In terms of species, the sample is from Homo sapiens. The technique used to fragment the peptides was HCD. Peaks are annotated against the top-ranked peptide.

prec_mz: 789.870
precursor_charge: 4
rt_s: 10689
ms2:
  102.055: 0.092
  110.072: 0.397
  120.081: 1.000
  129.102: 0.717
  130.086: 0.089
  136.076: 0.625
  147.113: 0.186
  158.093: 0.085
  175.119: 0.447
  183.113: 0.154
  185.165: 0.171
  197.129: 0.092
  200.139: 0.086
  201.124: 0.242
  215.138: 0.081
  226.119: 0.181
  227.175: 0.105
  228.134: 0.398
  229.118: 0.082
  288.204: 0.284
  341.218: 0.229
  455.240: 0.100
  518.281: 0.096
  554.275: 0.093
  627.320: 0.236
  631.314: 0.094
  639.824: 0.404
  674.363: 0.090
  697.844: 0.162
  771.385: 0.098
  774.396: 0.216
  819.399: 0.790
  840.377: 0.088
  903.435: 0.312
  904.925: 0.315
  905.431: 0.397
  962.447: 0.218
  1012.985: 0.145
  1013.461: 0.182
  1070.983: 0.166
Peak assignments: 102.055 is imm E, 110.072 is imm H, 120.081 is imm F, 136.076 is imm Y, 158.093 is y(1)-NH3, 175.119 is y(1), 201.124 is internal-LD-CO, 229.118 is internal-LD, 288.204 is y(2), 455.240 is b(4), 518.281 is y(8)^2, 627.320 is b(6), 631.314 is y(10)-NH3^2, 639.824 is y(10)^2, 774.396 is b(7), 819.399 is y(13)^2, 903.435 is b(8), 905.431 is y(15)^2, 1013.461 is y(17)^2, 1070.983 is y(18)^2
Interpretation: VFHATAFELDTDGN(+0.98)PFDQDIYGREELR, 85%
Modifications: deamidation on N14
Intensity explained: 63%
Cleavages seen: 12 of 26
Protein's organism: Homo sapiens
Observed mass: 3155.451 Da